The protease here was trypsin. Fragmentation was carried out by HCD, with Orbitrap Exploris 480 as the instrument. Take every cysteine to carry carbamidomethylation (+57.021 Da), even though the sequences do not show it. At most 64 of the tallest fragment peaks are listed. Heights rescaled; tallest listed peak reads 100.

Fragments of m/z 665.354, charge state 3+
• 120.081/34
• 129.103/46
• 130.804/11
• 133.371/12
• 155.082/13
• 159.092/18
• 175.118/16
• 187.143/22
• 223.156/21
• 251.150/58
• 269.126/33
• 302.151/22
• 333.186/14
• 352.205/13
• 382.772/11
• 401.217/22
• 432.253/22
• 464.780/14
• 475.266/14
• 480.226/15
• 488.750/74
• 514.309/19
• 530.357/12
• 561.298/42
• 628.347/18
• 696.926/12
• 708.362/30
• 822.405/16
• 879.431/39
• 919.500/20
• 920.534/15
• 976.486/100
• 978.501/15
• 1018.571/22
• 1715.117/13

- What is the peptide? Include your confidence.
  YKPGFVIGGVPGNFEVSAR
Conf.: 98%
Runners-up: n/a

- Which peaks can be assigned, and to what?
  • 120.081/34 [immonium F]
• 129.103/46 [none]
• 130.804/11 [none]
• 133.371/12 [none]
• 155.082/13 [int. PG]
• 159.092/18 [none]
• 175.118/16 [y1]
• 187.143/22 [none]
• 223.156/21 [none]
• 251.150/58 [none]
• 269.126/33 [int. PGN]
• 302.151/22 [int. PGF]
• 333.186/14 [y3]
• 352.205/13 [none]
• 382.772/11 [none]
• 401.217/22 [int. PGFV]
• 432.253/22 [y4]
• 464.780/14 [none]
• 475.266/14 [none]
• 480.226/15 [y9-NH3²⁺]
• 488.750/74 [y9²⁺]
• 514.309/19 [none]
• 530.357/12 [none]
• 561.298/42 [y5]
• 628.347/18 [none]
• 696.926/12 [none]
• 708.362/30 [y6]
• 822.405/16 [y7]
• 879.431/39 [y8]
• 919.500/20 [b9]
• 920.534/15 [none]
• 976.486/100 [y9]
• 978.501/15 [none]
• 1018.571/22 [b10]
• 1715.117/13 [none]

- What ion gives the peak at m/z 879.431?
  Ion: y8. m/z: 879.431. Corresponds to the last 8 residues (GNFEVSAR), charge 1+.